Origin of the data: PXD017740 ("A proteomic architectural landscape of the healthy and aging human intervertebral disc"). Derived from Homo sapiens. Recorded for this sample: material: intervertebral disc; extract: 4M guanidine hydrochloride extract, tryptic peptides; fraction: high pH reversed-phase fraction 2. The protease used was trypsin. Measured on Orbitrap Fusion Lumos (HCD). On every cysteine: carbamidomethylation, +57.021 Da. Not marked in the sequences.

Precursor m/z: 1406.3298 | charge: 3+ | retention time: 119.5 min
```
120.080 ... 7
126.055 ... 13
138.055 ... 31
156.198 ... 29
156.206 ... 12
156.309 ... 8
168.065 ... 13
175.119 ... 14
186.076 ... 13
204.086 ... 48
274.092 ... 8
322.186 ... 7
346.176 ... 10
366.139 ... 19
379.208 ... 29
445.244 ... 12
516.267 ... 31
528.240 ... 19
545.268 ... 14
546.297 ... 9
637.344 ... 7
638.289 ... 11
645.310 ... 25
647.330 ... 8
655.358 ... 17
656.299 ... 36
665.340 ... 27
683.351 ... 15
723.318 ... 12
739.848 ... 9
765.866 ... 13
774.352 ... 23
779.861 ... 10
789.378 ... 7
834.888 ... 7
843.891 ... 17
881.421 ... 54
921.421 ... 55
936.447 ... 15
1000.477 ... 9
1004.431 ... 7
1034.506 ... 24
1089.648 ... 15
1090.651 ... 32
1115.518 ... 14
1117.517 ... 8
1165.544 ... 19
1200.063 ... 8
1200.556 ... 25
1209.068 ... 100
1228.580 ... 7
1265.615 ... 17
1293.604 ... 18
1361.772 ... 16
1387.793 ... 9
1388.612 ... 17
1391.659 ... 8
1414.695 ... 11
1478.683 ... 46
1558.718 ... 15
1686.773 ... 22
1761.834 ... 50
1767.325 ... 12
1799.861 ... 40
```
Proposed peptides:
- TPFVTHPGYDTGN[Deamidated]GIQLPGTSGQQPSVGQQMIFEEHGFR as its M+1 isotope | 0.90
Molecular formula: C186H275N51O60S
Theoretical neutral mass: 4214.9756 Da
Share of listed intensity explained: 69%
Bond coverage: 23 of 38
Taxon: Homo sapiens
Measured neutral mass: 4215.968 Da (M+1 peak)
Order not fixed by the main ion series: T1-F3, P7-D10, T11-N13, P18-Q24, P25-S26, G28-Q29
Peak identities:
* 120.08 = imm. F
* 175.12 = y1
* 322.19 = y2
* 346.18 = b3
* 379.21 = y3
* 445.24 = b4
* 516.27 = y4
* 528.24 = internal PGTSGQ
* 546.30 = b5
* 645.31 = y5
* 655.36 = a6
* 665.34 = b6-H2O
* 683.35 = b6
* 723.32 = b14^2+
* 739.85 = y12^2+
* 774.35 = y6
* 779.86 = b15^2+
* 789.38 = y13^2+
* 834.89 = b16-H2O^2+
* 843.89 = b16^2+
* 881.42 = y15^2+
* 921.42 = y7
* 936.45 = y16-H2O^2+
* 1034.51 = y8
* 1115.52 = b10
* 1165.54 = y9
* 1200.06 = y22-H2O^2+
* 1200.56 = y22-NH3^2+
* 1209.07 = y22^2+
* 1265.62 = y23^2+
* 1293.60 = y10
* 1388.61 = b13
* 1414.70 = y26^2+
* 1478.68 = y12
* 1558.72 = b15
* 1686.77 = b16
* 1761.83 = y15
* 1767.33 = y33^2+
* 1799.86 = b17